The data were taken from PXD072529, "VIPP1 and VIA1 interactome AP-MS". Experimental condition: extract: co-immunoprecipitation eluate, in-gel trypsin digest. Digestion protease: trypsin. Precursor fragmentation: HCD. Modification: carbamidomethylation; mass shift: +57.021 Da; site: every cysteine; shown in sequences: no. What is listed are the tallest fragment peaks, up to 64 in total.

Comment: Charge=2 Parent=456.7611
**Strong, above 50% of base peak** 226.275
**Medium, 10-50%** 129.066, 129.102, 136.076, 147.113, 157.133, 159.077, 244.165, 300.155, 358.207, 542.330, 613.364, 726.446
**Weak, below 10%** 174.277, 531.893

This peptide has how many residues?
The peptide is 9 residues long.

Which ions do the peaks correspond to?
244.165 y2; 542.330 y5; 613.364 y6; 358.207 y3; 129.102 y1-H2O; 726.446 y7; 300.155 b3; 159.077 a2; 147.113 y1

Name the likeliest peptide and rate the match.
ADLAAINPK - very strong, 99%

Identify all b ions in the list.
b3.

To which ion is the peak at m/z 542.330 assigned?
You are looking at y5 at m/z 542.330, which corresponds to the last 5 residues (AINPK), charge 1+.

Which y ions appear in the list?
y1, y2, y3, y5, y6 and y7.